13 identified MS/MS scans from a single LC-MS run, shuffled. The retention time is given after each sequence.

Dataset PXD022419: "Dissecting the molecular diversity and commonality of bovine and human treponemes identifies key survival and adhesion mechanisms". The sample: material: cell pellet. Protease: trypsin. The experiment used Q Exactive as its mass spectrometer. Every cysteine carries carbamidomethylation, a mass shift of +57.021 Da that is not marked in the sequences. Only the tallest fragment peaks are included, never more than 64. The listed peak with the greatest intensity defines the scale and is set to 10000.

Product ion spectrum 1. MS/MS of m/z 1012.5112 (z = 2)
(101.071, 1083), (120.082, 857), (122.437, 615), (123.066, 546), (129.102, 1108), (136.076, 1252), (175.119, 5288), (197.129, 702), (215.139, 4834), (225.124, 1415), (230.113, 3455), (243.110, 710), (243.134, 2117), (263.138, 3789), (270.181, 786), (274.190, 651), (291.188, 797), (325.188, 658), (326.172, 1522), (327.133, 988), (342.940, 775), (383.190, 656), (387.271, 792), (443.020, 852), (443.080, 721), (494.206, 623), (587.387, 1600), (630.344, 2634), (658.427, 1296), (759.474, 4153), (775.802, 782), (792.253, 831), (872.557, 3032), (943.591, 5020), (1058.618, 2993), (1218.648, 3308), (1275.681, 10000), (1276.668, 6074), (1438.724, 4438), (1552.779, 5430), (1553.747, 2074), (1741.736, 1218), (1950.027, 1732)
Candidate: ELTQNYGCDALTASILVR, 99%
Matched peaks:
  101.071 Imm-Q
  136.076 Imm-Y
  175.119 y1
  215.139 a2
  225.124 b2-H2O
  230.113 int(TQ)
  243.110 int(QN)
  243.134 b2
  274.190 y2
  326.172 b3-H2O
  387.271 y3
  587.387 y5
  658.427 y6
  759.474 y7
  872.557 y8
  943.591 y9
  1058.618 y10
  1218.648 y11
  1275.681 y12
  1438.724 y13
  1552.779 y14
tR = 62.8 min

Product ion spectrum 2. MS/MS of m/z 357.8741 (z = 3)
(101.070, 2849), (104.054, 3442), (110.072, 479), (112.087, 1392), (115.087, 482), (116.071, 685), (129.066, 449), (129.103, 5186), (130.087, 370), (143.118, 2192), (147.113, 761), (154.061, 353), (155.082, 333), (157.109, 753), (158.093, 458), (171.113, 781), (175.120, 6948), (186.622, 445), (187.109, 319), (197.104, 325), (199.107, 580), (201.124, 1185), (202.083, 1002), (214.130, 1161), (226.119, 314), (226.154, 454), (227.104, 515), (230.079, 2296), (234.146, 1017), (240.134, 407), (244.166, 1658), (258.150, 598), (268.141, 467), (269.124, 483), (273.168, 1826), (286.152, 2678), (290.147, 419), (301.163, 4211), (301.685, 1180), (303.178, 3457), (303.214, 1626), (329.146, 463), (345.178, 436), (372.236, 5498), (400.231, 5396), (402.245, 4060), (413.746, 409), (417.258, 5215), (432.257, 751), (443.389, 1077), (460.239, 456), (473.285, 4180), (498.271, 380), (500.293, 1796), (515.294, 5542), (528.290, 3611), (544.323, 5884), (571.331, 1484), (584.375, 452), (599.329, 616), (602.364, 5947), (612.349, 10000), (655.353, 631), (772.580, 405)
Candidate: RGSVQAAVQR, 99%
Matched peaks:
  112.087 Imm-R-NH3
  157.109 y1-H2O
  158.093 y1-NH3
  175.120 y1
  197.104 b2-NH3
  214.130 b2
  273.168 a3
  286.152 y2-NH3
  301.163 b3
  303.178 y2
  372.236 a4
  400.231 b4
  402.245 y3
  473.285 y4
  500.293 a5
  528.290 b5
  544.323 y5
  571.331 a6
  599.329 b6
  655.353 y6-NH3
tR = 16.7 min

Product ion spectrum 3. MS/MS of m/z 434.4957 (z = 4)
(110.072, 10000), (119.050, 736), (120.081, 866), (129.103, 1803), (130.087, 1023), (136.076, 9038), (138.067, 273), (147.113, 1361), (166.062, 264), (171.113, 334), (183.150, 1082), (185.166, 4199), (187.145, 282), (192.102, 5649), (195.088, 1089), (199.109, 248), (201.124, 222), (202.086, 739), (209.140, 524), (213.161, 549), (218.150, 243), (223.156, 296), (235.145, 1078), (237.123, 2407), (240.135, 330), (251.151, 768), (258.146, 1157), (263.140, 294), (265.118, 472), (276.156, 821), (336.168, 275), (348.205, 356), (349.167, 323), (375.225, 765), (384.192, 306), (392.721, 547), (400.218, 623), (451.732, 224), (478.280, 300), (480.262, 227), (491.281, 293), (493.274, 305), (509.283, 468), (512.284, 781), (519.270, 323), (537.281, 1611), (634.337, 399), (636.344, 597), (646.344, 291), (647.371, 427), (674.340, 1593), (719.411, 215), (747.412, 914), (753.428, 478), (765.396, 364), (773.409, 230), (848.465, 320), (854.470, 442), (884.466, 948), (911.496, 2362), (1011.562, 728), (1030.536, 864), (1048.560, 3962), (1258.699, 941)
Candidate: IVYTPLHGTGALHVEK, 99%
Matched peaks:
  110.072 Imm-H
  129.103 y1-H2O
  130.087 y1-NH3
  136.076 Imm-Y
  147.113 y1
  171.113 int(TP-CO)
  185.166 a2
  195.088 int(HG)
  199.109 int(TP)
  213.161 b2
  223.156 int(LH-CO)
  235.145 int(VY-CO)
  237.123 int(YT-CO)
  251.151 int(LH)
  258.146 y2-H2O
  263.140 int(VY)
  265.118 int(YT)
  276.156 y2
  348.205 int(PLH)
  375.225 y3
  512.284 y4
  753.428 y7
  854.470 y8
  911.496 y9
  1048.560 y10
  1258.699 y12
Probably mixed in: GDKVITIGGIHGVVSSAK, charge 4, m/z 435.25; its peaks: y2 218.150, b4 400.218, y5 491.281, y7 647.371, y11 1011.562
tR = 40.3 min

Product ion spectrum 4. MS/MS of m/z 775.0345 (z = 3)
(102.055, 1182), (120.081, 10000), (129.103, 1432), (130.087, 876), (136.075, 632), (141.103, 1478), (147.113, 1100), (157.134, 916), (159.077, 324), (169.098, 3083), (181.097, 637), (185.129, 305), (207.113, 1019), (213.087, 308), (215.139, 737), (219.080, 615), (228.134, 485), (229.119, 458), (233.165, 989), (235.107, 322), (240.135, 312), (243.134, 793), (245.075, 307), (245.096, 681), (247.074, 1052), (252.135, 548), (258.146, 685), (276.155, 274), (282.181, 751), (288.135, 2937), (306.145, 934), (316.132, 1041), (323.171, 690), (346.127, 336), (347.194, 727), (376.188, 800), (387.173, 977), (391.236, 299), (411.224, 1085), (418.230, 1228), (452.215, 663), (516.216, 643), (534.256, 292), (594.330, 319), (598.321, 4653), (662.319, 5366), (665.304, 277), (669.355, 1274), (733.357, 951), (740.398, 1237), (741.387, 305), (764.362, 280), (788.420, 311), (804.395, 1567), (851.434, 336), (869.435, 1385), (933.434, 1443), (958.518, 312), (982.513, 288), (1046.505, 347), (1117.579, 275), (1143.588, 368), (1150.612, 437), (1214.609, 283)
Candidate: ASFIDMVDETPAIEAAPM[Oxidation]AAEK, 99%
Matched peaks:
  102.055 Imm-E
  120.081 Imm-F
  129.103 y1-H2O
  130.087 y1-NH3
  141.103 int(PA-CO)
  147.113 y1
  157.134 int(AI-CO)
  159.077 b2
  169.098 int(PA)
  185.129 int(AI)
  207.113 int(SF-CO)
  215.139 int(IE-CO)
  219.080 int(M[Oxidation]A)
  229.119 int(ID)
  235.107 int(SF)
  240.135 int(AAP)
  243.134 int(IE)
  245.075 int(DE)
  245.096 int(PM[Oxidation])
  247.074 int(DM)
  258.146 y2-H2O
  276.155 y2
  282.181 int(PAI)
  288.135 b3-H2O
  306.145 b3
  316.132 int(APM[Oxidation])
  346.127 int(DET)
  347.194 y3
  376.188 int(FID)
  387.173 int(AAPM[Oxidation])
  411.224 int(PAIE)
  418.230 y4
  516.216 int(PM[Oxidation]AAE)
  534.256 b5
  598.321 y6-CH4SO
  662.319 y6
  665.304 b6
  669.355 y7-CH4SO
  733.357 y7
  740.398 y8-CH4SO
  764.362 b7
  804.395 y8
  869.435 y9-CH4SO
  933.434 y9
  1150.612 y12-CH4SO
  1214.609 y12
tR = 66.4 min

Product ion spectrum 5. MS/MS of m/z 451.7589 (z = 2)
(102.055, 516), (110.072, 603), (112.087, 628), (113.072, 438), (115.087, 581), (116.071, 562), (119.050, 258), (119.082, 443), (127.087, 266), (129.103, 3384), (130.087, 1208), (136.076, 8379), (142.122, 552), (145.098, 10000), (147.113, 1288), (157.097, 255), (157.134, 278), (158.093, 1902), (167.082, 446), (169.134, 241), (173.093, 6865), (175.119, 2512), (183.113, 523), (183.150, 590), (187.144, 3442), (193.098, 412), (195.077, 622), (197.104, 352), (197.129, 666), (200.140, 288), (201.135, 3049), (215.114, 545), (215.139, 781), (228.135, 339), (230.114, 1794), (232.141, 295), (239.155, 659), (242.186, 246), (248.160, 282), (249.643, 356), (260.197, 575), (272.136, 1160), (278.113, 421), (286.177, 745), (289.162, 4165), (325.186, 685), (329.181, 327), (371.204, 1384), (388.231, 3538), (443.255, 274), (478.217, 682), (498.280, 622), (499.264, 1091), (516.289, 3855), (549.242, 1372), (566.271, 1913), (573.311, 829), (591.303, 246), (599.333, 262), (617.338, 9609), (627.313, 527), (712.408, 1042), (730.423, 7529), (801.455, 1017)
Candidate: TALTQVGGR, 99%
Matched peaks:
  112.087 Imm-R-NH3
  129.103 int(VG-CO)
  145.098 a2
  157.097 int(VG)
  158.093 y1-NH3
  173.093 b2
  175.119 y1
  187.144 int(LT-CO)
  197.129 int(LT-H2O)
  200.140 int(QV-CO)
  215.114 y2-NH3
  215.139 int(LT)
  228.135 int(QV)
  230.114 int(TQ)
  232.141 y2
  272.136 y3-NH3
  286.177 b3
  289.162 y3
  329.181 int(TQV)
  371.204 y4-NH3
  388.231 y4
  499.264 y5-NH3
  516.289 y5
  599.333 y6-H2O
  617.338 y6
  712.408 y7-H2O
  730.423 y7
  801.455 y8
tR = 25.3 min

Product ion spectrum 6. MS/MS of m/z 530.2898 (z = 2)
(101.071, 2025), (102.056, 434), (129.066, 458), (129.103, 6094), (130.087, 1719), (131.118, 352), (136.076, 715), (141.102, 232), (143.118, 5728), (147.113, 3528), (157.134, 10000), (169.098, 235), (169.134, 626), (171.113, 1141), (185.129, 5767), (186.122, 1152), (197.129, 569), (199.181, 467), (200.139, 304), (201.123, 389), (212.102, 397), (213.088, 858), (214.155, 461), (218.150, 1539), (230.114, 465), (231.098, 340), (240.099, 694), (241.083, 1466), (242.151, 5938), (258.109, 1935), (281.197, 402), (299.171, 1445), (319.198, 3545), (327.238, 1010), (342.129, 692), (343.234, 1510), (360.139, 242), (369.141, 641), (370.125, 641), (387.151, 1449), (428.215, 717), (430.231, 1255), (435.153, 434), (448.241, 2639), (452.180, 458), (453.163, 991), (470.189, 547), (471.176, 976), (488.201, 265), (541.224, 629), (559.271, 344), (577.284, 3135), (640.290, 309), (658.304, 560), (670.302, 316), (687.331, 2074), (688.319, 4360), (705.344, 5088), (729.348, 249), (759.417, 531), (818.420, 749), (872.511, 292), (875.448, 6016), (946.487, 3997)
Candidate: LAGIQEETAK, 99%
Matched peaks:
  101.071 Imm-Q
  102.056 Imm-E
  129.066 int(AG)
  129.103 y1-H2O
  130.087 y1-NH3
  143.118 int(GI-CO)
  147.113 y1
  157.134 a2
  171.113 int(GI)
  185.129 b2
  200.139 y2-H2O
  201.123 y2-NH3
  213.088 int(ET-H2O)
  214.155 a3
  218.150 y2
  230.114 int(QE-CO)
  231.098 int(ET)
  240.099 int(QE-H2O)
  242.151 b3
  258.109 int(QE)
  299.171 int(GIQ)
  319.198 y3
  342.129 int(EET-H2O)
  360.139 int(EET)
  369.141 int(QEE-H2O)
  387.151 int(QEE)
  428.215 int(GIQE)
  430.231 y4-H2O
  448.241 y4
  488.201 int(QEET)
  559.271 y5-H2O
  577.284 y5
  687.331 y6-H2O
  688.319 y6-NH3
  705.344 y6
  818.420 y7
  875.448 y8
  946.487 y9
tR = 27.3 min

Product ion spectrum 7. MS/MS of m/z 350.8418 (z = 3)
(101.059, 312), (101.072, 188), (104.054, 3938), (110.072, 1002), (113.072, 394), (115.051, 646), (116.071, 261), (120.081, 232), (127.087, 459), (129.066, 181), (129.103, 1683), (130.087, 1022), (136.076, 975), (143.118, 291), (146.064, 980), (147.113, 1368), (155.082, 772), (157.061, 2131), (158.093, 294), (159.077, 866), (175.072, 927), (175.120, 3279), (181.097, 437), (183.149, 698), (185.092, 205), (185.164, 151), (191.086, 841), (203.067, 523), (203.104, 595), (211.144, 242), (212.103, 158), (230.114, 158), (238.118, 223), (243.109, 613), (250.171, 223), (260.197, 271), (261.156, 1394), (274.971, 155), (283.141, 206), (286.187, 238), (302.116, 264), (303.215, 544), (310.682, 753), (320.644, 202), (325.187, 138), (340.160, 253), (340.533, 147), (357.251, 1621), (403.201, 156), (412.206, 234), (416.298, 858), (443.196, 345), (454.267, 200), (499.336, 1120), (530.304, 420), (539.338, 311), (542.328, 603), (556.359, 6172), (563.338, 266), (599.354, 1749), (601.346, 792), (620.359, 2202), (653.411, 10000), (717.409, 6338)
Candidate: MSDPGM[Oxidation]IKR, 99%
Matched peaks:
  104.054 Imm-M
  158.093 y1-NH3
  175.120 y1
  191.086 a2
  286.187 y2-NH3
  302.116 int(PGM[Oxidation])
  303.215 y2
  310.682 y5++
  416.298 y3
  499.336 y4-CH4SO
  556.359 y5-CH4SO
  563.338 y4
  620.359 y5
  653.411 y6-CH4SO
  717.409 y6
Probably mixed in: TGANPLK, charge 2, m/z 350.70; its peaks: y1 147.113, b2 159.077, b3 230.114, y2 260.197, y3 357.251, y5 542.328, y6 599.354
tR = 19.1 min

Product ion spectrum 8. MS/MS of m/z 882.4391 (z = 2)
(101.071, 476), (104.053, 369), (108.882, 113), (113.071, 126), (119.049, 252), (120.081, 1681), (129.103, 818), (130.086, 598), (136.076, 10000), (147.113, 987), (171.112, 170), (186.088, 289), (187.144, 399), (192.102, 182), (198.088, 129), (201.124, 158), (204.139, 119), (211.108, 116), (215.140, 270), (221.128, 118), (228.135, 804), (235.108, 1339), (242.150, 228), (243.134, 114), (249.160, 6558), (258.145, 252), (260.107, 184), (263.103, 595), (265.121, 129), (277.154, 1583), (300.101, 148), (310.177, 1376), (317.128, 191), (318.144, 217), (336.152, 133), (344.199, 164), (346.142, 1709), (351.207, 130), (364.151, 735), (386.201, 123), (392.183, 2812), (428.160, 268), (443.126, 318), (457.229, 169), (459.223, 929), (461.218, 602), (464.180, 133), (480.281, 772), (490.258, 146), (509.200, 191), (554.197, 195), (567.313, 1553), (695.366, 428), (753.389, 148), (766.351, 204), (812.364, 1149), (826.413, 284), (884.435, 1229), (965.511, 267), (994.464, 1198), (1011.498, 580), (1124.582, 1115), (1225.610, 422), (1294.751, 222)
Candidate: YIDFTIQGMQSGLYK, 99%
Matched peaks:
  101.071 Imm-Q
  104.053 Imm-M
  120.081 Imm-F
  129.103 y1-H2O
  130.086 y1-NH3
  136.076 Imm-Y
  147.113 y1
  171.112 int(GL)
  186.088 int(QG)
  187.144 int(TI-CO)
  215.140 int(TI)
  235.108 int(DF-CO)
  242.150 int(IQ)
  249.160 a2
  258.145 int(SGL)
  260.107 int(MQ)
  263.103 int(DF)
  277.154 b2
  310.177 y2
  317.128 int(QGM)
  346.142 int(DFT-H2O)
  364.151 int(DFT)
  386.201 int(QSGL)
  392.183 b3
  480.281 y4
  567.313 y5
  695.366 y6
  753.389 b6
  826.413 y7
  994.464 y9-NH3
  1011.498 y9
  1124.582 y10
  1225.610 y11
tR = 65.3 min

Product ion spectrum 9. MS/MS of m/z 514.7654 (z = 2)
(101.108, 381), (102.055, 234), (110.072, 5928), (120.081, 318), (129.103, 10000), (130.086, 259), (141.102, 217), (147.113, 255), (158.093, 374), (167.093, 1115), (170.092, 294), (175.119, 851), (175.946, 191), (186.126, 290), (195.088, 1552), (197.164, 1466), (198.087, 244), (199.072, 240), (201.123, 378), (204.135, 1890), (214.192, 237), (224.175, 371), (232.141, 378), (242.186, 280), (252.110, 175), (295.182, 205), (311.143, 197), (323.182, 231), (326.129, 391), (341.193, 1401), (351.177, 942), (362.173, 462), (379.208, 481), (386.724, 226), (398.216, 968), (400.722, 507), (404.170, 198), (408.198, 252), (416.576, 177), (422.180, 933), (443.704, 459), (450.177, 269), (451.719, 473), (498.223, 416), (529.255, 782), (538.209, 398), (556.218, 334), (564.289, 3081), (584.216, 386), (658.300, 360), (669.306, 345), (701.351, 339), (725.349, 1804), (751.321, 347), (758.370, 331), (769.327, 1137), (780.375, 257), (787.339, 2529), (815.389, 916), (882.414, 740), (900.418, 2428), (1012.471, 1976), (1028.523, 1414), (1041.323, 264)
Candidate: KLEEMGHGK, 99%
Matched peaks:
  101.108 a1
  102.055 Imm-E
  110.072 Imm-H
  129.103 y1-H2O
  130.086 y1-NH3
  147.113 y1
  186.126 y2-H2O
  204.135 y2
  214.192 a2
  224.175 b2-H2O
  242.186 b2
  252.110 int(GHG)
  323.182 y3-H2O
  326.129 int(MGH)
  341.193 y3
  398.216 y4
  529.255 y5
  658.300 y6
  769.327 y7-H2O
  787.339 y7
  882.414 b8
  900.418 y8
  1028.523 p
Probably mixed in: QSGGHGQFGR, charge 2, m/z 515.75; its peaks: y1 175.119, y2 232.141, y3 379.208, y5 564.289, y6 701.351, y7 758.370, y8 815.389
tR = 14.6 min

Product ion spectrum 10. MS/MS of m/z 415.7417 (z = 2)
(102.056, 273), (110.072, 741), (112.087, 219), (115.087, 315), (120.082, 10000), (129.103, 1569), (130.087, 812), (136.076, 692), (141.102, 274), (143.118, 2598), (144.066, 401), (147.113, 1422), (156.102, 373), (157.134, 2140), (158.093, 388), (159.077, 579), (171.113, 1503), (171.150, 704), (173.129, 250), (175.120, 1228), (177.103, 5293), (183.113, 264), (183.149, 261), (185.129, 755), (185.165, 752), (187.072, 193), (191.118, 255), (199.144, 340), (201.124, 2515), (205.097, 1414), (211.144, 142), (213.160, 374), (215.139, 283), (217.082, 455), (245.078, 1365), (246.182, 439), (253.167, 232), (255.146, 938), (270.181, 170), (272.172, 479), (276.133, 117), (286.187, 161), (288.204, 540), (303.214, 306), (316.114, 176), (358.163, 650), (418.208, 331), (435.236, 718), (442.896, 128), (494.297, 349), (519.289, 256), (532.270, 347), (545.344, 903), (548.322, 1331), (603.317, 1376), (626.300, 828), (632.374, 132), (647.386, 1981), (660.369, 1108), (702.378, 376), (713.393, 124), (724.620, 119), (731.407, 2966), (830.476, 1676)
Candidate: VADLEKR, 98%
Matched peaks:
  102.056 Imm-E
  112.087 Imm-R-NH3
  143.118 a2
  158.093 y1-NH3
  171.113 b2
  175.120 y1
  286.187 y2-NH3
  303.214 y2
  545.344 y4
  660.369 y5
  713.393 y6-H2O
  731.407 y6
  830.476 p
tR = 39.2 min

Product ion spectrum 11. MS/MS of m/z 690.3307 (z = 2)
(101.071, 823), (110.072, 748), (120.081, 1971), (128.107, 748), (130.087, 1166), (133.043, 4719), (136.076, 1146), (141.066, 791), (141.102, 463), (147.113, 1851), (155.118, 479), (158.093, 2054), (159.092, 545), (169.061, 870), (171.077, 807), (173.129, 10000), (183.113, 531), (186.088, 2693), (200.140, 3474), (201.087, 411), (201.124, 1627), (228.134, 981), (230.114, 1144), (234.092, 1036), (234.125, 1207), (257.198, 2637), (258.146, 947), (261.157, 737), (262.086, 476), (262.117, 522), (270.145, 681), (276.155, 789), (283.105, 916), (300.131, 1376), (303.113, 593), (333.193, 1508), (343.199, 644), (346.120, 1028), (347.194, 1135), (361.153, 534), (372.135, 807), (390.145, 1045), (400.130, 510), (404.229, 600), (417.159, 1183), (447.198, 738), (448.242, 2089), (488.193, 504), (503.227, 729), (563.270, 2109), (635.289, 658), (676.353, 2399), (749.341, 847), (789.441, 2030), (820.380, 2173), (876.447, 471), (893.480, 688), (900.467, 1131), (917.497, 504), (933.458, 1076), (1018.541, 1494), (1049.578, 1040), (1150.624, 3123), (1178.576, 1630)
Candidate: NANFIANCAAWK, 99%
Matched peaks:
  120.081 Imm-F
  130.087 y1-NH3
  133.043 Imm-C(cam)
  147.113 y1
  158.093 a2
  159.092 Imm-W
  169.061 b2-NH3
  186.088 b2
  283.105 b3-NH3
  300.131 b3
  303.113 int(CAA)
  333.193 y2
  346.120 int(ANC)
  404.229 y3
  447.198 b4
  635.289 y5
  749.341 y6
  820.380 y7
  933.458 y8
Probably mixed in: SICTQLIDTAEK, charge 2, m/z 689.85; its peaks: b2 201.124, y2 276.155, y3 347.194, b3 361.153, y4 448.242, y5 563.270, y6 676.353, y7 789.441, y8 917.497, y9 1018.541, y10 1178.576
tR = 47.6 min

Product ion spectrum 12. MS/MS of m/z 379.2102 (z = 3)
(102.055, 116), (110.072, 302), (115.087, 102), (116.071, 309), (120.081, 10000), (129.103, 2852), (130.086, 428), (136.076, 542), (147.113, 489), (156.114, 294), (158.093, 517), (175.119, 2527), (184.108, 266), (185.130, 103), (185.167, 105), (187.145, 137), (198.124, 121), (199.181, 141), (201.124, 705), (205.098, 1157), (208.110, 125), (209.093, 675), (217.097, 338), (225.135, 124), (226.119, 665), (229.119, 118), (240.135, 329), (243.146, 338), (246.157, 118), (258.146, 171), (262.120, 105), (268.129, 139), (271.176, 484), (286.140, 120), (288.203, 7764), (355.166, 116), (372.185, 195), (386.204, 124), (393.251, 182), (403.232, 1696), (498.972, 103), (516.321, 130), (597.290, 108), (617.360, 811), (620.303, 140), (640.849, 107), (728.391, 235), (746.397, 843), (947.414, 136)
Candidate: FNKETLDIR, 99%
Matched peaks:
  102.055 Imm-E
  120.081 Imm-F
  158.093 y1-NH3
  175.119 y1
  201.124 int(LD-CO)
  229.119 int(LD)
  240.135 int(KE-H2O)
  243.146 int(NK)
  258.146 int(KE)
  262.120 b2
  271.176 y2-NH3
  288.203 y2
  386.204 y3-NH3
  403.232 y3
  516.321 y4
  617.360 y5
  620.303 b5
  728.391 y6-H2O
  746.397 y6
tR = 32.7 min

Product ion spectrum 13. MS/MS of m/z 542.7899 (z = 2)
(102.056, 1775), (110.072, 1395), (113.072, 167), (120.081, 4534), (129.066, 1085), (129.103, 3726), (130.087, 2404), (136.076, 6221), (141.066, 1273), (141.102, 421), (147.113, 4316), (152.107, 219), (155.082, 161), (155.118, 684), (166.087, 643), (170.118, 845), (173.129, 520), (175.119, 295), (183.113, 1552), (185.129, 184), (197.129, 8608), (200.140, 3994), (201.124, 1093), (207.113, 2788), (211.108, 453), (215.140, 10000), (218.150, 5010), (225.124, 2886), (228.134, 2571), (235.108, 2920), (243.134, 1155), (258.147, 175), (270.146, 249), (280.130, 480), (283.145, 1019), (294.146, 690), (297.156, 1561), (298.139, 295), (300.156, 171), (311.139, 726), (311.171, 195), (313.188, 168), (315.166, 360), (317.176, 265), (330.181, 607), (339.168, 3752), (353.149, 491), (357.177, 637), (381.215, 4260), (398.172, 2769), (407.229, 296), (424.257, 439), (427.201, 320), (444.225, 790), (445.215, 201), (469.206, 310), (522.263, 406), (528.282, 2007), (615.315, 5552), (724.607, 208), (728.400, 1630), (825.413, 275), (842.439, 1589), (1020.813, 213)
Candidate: ELNISFYAK, 99%
Matched peaks:
  102.056 a1
  120.081 Imm-F
  129.103 y1-H2O
  130.087 y1-NH3
  136.076 Imm-Y
  147.113 y1
  200.140 y2-H2O
  201.124 y2-NH3
  207.113 int(SF-CO)
  215.140 a2
  218.150 y2
  225.124 b2-H2O
  228.134 int(LN)
  235.108 int(SF)
  243.134 b2
  283.145 int(FY-CO)
  297.156 int(NIS-H2O)
  311.139 int(FY)
  315.166 int(NIS)
  339.168 b3-H2O
  357.177 b3
  381.215 y3
  398.172 int(SFY)
  469.206 int(SFYA)
  528.282 y4
  615.315 y5
  728.400 y6
  825.413 y7-NH3
  842.439 y7
tR = 51.5 min